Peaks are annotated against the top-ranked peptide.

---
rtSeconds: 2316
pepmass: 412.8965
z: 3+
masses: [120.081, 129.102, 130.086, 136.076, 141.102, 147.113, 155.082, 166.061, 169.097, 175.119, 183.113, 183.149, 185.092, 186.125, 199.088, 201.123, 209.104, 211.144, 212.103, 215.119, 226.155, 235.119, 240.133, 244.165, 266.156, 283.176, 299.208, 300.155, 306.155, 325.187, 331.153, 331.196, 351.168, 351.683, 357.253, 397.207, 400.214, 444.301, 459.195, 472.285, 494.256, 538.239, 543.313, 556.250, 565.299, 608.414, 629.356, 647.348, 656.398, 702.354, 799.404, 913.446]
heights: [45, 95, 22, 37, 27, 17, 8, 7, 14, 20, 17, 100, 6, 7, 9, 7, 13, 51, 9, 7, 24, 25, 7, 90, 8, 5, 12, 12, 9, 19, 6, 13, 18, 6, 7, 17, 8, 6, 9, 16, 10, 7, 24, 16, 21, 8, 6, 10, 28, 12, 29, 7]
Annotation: 129.102 y1-H2O, 130.086 y1-NH3, 136.076 imm Y, 147.113 y1, 183.149 a2, 185.092 SP internal, 209.104 HA internal, 211.144 b2, 212.103 NP internal, 226.155 y2-H2O, 235.119 PH internal, 244.165 y2, 306.155 PHA internal, 325.187 PLN internal, 331.196 y3, 351.683 y6^2, 400.214 y7^2, 459.195 HAYS internal, 494.256 y4, 556.250 PHAYS internal, 565.299 y5, 702.354 y6, 799.404 y7, 913.446 y8
Peptide matches:
  IPLNPHAYSPK: 99%
Modified residues: none; Elemental formula: C58H89N15O15; Intensity explained: 64%; Backbone bonds with an ion: 9 of 10; Peptide ends: one end was not made by the enzyme; Stretches of unproven order: I1-P2

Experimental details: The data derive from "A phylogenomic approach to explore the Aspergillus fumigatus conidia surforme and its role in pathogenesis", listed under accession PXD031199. The sample: material: conidial surface peptides (trypsin shaving); medium: potato dextrose agar. The peptides result from digestion with trypsin. Instrument of acquisition: Q Exactive HF.